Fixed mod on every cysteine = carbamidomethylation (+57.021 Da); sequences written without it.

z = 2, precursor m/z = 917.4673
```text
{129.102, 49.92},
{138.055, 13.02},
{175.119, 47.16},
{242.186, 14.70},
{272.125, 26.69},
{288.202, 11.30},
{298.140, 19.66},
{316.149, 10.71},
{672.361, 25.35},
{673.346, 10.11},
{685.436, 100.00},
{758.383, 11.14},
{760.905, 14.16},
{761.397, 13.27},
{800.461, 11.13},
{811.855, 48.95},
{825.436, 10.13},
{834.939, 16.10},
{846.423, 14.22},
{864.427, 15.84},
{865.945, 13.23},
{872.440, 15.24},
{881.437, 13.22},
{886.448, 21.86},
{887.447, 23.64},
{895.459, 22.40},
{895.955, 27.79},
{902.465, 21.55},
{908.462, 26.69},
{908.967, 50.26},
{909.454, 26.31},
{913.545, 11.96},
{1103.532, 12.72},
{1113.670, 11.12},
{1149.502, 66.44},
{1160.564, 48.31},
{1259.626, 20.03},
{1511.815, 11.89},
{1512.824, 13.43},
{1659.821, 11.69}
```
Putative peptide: SPEQQETVLDGNLIIR, carrying a sodium ion in place of a proton (+21.982 Da) at an undetermined site [90%]
Protein: Inter-alpha-trypsin inhibitor heavy chain H4 (ITIH4, Q14624); Location: 225-240; Observed mass: 1832.920 Da
Labelled peaks: 175.12: y1, 288.20: y2, 685.44: y6, 760.91: y13^2+, 800.46: y7, 908.46: parent-18^2+, 908.97: parent-18^2+ M+1, 913.55: y8, 1113.67: y10, 1149.50: b10, 1659.82: b15

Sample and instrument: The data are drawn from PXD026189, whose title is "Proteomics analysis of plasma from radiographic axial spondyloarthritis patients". The sample derives from Homo sapiens. The sample: material: depleted plasma; treatment: adalimumab; clinical group: axial spondyloarthritis, non-responder. Proteolysis was carried out with trypsin. The instrument was Q Exactive HF.